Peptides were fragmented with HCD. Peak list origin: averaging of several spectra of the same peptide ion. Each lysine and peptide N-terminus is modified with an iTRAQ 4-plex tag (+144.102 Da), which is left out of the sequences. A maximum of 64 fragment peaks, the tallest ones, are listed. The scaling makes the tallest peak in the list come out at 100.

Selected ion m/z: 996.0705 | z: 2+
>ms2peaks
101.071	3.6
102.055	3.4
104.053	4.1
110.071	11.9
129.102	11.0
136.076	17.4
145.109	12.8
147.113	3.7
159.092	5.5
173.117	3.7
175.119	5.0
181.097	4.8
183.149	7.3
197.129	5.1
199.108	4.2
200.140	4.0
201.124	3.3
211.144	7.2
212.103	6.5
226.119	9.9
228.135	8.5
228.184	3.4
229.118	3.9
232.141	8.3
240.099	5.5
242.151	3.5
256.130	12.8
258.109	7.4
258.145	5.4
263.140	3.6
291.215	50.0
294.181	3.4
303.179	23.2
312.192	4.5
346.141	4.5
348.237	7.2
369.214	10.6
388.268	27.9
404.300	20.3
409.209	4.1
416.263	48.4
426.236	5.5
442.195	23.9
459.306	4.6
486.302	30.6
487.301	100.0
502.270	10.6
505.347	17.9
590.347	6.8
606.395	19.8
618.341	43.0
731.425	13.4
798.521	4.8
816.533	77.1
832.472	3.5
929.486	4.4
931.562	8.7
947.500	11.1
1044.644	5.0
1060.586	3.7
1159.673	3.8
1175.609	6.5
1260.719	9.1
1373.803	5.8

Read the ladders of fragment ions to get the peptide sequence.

Charge 2+ and m/z 996.0705 put the neutral mass of the precursor at 1990.126 Da.

y ladder from the C-terminus, baseline water + proton = 19.018:
y1 291.215: +272.197 = K(+144.10)
y2 404.300: +113.085 = L/I
y3 505.347: +101.047 = T
y4 606.395: +101.048 = T
y6 816.533: +210.138 = a gap consistent with L/I + P
y7 931.562: +115.029 = D
y8 1044.644: +113.082 = L/I
y9 1159.673: +115.029 = D
y10 1260.719: +101.046 = T
y11 1373.803: +113.084 = L/I
Between the last y ion and the whole peptide (MH+): 617.33 = a gap of unknown composition

The b-ion series, read from the N-terminus, with a start of 1.007 (one proton):
b1 232.141: +231.134 = S with the terminal +144.10
b2 303.179: +71.038 = A
b3 416.263: +113.084 = L/I
b4 487.301: +71.038 = A
b5 618.341: +131.040 = M
b6 731.425: +113.084 = L/I
b7 832.472: +101.047 = T
b8 947.500: +115.028 = D
b9 1060.586: +113.086 = L/I
b10 1175.609: +115.023 = D

Partial sequence: SALAMLTDLD[210.138]TTLK. L = Leu or Ile.

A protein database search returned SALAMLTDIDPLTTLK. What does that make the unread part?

The gap of 210.138 is PL, calculated 210.137.
Its calculated mass is 1990.126 Da, and the precursor gives 1990.126.

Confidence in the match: secure
Assignments:
487.30  b4
816.53  y6
291.22  y1
416.26  b3
618.34  b5
388.27  a3
303.18  b2
404.30  y2
606.40  y4
505.35  y3
731.43  b6
145.11  whole tag
947.50  b8
1260.72  y10
931.56  y7
232.14  b1
183.15  int. PL-CO
211.14  int. PL
590.35  a5
1175.61  b10
1373.80  y11
1044.64  y8
798.52  y6-H2O
459.31  a4
312.19  int. PLT
929.49  b8-H2O
104.05  immonium M
229.12  int. DI
1159.67  y9
1060.59  b9
832.47  b7
294.18  int. PLT-H2O
201.12  int. DI-CO